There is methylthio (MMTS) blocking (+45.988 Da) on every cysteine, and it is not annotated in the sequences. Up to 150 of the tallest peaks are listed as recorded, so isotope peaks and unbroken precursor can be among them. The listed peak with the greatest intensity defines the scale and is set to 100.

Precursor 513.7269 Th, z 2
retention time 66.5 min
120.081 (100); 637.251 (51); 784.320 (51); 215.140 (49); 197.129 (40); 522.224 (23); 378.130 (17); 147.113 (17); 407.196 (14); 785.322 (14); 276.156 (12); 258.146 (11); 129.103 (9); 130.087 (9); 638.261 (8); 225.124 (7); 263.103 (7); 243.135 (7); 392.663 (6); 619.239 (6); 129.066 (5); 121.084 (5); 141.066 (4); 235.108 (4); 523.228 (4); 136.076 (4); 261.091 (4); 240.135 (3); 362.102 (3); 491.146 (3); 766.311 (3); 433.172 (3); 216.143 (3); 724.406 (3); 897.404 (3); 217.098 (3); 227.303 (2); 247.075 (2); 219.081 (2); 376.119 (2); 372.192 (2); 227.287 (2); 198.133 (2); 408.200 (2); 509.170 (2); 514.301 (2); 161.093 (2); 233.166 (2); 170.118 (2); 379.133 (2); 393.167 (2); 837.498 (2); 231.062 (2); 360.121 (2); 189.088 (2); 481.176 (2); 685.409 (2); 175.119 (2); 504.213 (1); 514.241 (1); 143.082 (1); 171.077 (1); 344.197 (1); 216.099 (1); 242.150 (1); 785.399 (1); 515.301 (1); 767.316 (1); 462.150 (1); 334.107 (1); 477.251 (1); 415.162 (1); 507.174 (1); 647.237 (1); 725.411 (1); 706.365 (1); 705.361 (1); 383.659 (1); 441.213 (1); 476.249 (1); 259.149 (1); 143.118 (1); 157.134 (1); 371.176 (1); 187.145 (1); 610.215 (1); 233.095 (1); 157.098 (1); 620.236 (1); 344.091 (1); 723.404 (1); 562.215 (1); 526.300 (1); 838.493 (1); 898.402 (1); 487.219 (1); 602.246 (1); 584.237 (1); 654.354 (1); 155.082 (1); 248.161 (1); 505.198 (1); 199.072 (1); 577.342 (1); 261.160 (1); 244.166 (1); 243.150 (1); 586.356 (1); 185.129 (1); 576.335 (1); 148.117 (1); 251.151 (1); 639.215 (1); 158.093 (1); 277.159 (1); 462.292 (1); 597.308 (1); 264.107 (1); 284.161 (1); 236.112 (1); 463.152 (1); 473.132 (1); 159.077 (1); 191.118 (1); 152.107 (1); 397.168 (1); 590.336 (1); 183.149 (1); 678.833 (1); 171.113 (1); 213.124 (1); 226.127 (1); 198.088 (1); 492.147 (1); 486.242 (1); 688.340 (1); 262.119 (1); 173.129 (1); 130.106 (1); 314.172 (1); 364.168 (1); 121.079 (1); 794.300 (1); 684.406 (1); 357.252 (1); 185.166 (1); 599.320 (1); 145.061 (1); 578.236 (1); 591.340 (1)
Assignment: ELFDDMEK [99%]
Modified residues: none; Precursor mass error: +1.6 ppm; Cleavages seen: 7 of 7; Neutral mass: 1025.439 Da; Order not fixed by the main ion series: none
Explained peaks:
* 120.08 = Imm-F
* 121.08 = Imm-F isotope
* 129.10 = y1-H2O+
* 130.09 = y1-NH3+
* 130.11 = y1-H2O+ isotope
* 147.11 = y1+
* 148.12 = y1+ isotope
* 215.14 = a2+
* 216.14 = a2+ isotope
* 219.08 = int. DM-CO
* 225.12 = b2-H2O+
* 226.13 = b2-H2O+ isotope
* 231.06 = int. DD
* 233.10 = int. ME-CO
* 233.17 = int. LF-CO
* 235.11 = int. FD-CO
* 236.11 = int. FD-CO isotope
* 243.14 = b2+
* 247.08 = int. DM
* 258.15 = y2-H2O+
* 259.15 = y2-H2O+ isotope
* 261.09 = int. ME
* 261.16 = int. LF
* 263.10 = int. FD
* 264.11 = int. FD isotope
* 276.16 = y2+
* 277.16 = y2+ isotope
* 362.10 = int. DDM
* 372.19 = b3-H2O+
* 376.12 = int. DME
* 378.13 = int. FDD
* 379.13 = int. FDD isotope
* 383.66 = y6-H2O++
* 392.66 = y6++
* 393.17 = y6++ isotope
* 407.20 = y3+
* 408.20 = y3+ isotope
* 487.22 = b4-H2O+
* 491.15 = int. DDME
* 492.15 = int. DDME isotope
* 504.21 = y4-H2O+
* 505.20 = y4-NH3+
* 509.17 = int. FDDM
* 522.22 = y4+
* 523.23 = y4+ isotope
* 602.25 = b5-H2O+
* 619.24 = y5-H2O+
* 637.25 = y5+
* 766.31 = y6-H2O+
* 767.32 = y6-H2O+ isotope
* 784.32 = y6+
* 785.32 = y6+ isotope
* 897.40 = y7+
* 898.40 = y7+ isotope

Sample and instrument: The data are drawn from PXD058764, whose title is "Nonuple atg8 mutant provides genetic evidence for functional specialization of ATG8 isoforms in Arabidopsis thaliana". The material is from Arabidopsis thaliana. Experimental condition: strain: Col-0; material: seedlings, 7-day-old; extract: streptavidin pull-down of biotinylated proteins, on-bead trypsin digest. Peptides were produced with trypsin as the protease. Tandem mass spectra were obtained on Orbitrap Exploris 480 by means of HCD fragmentation.